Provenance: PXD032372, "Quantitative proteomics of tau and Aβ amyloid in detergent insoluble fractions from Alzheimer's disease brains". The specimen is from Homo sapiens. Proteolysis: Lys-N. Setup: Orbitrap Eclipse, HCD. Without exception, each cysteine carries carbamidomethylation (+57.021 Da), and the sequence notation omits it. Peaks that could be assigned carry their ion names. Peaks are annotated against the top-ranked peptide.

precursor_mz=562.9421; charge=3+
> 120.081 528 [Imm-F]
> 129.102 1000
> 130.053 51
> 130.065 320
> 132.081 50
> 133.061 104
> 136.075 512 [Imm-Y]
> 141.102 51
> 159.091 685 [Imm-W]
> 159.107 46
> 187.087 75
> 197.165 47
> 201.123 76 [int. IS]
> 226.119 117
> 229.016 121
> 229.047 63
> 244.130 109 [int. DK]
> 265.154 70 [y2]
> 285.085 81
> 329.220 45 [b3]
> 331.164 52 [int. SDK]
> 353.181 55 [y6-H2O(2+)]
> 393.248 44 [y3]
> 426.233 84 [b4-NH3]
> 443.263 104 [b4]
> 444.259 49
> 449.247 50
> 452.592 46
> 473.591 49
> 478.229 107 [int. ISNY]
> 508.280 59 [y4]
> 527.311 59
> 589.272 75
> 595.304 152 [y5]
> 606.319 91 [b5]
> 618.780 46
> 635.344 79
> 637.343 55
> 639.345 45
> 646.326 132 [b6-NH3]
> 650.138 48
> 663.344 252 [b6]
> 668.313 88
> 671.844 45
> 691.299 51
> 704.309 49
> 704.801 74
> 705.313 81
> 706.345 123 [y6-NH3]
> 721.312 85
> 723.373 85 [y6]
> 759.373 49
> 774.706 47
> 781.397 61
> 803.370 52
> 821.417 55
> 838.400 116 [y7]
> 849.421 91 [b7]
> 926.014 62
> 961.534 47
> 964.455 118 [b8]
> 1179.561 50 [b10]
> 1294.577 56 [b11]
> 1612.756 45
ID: KISNYGWDQSDKFV
Probability: 99%
Next best: none
PTMs: none | Molecular formula: C77H111N19O24 | Theoretical neutral mass: 1685.8049 Da | Error: -0.3 ppm | Protein match: Calcyclin-binding protein (CACYBP, Q9HB71) | Residues whose order the peaks leave open: K1-S3, F13-V14